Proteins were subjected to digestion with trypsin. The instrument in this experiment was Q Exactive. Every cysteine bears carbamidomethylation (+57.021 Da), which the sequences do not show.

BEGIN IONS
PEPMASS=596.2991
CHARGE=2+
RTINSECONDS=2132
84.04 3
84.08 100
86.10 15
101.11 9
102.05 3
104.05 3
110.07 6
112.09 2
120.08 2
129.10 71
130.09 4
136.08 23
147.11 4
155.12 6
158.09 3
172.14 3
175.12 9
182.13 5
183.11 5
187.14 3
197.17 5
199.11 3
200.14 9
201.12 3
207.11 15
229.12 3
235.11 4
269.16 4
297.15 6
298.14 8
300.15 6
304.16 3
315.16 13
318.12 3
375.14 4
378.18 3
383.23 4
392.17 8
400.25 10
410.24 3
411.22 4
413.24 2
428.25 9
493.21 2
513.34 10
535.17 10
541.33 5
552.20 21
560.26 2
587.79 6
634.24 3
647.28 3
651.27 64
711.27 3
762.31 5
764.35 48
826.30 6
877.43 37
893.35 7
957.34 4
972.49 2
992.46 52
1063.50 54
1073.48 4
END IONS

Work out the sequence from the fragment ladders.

The precursor is at m/z 596.2991, its charge is 2+, and its neutral mass is 1190.584 Da.

Beginning at water plus a proton (19.018), read the y ions from the C-terminus:
y1 175.12: +156.10 = R
y3 392.17: +217.05 = a gap, perhaps C(+57.02) + G
y4 552.20: +160.03 = C(+57.02)
y5 651.27: +99.07 = V
y6 764.35: +113.08 = L/I
y7 877.43: +113.08 = L/I
y8 992.46: +115.03 = D
y9 1063.50: +71.04 = A
From the final y ion to the whole peptide (MH+): 128.09 = K

For the b series, read from the N-terminus and start from a proton (1.007):
b2 200.14: +199.13 = a gap, perhaps A + K
b3 315.16: +115.02 = D
b4 428.25: +113.09 = L/I
b5 541.33: +113.08 = L/I

That gives KADLLVC[217.05 Da]R; these steps do not settle the rest. Mass does not tell L from I, so L stands for either.

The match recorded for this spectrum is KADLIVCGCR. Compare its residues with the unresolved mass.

217.05: GC[+57.0215], 217.052 by calculation
Calculated mass 1190.590 Da; observed 1190.584 Da.

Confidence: 0.99
Peak labels: Imm-K-NH3 84.08 | Imm-L/I 86.10 | a1 101.11 | Imm-R-NH3 112.09 | y1-NH3 158.09 | a2 172.14 | y1 175.12 | b2-H2O 182.13 | b2-NH3 183.11 | b2 200.14 | internal-DL-CO 201.12 | internal-DL 229.12 | b3-H2O 297.15 | b3-NH3 298.14 | internal-ADL 300.15 | b3 315.16 | y2-NH3 318.12 | y3-NH3 375.14 | y3 392.17 | a4 400.25 | b4-H2O 410.24 | b4-NH3 411.22 | internal-ADLI 413.24 | b4 428.25 | a5 513.34 | y4-NH3 535.17 | b5 541.33 | y4 552.20 | precursor-NH3²⁺ 587.79 | y5-NH3 634.24 | y5 651.27 | y6 764.35 | y7 877.43 | y8 992.46 | y9 1063.50
Another precursor seems to contribute: AYMDAM[+15.9949]DCAK [z=2] - y1 147.11 | b2 235.11 | y3 378.18 | y4 493.21 | y6 711.27 | y7 826.30 | y8 957.34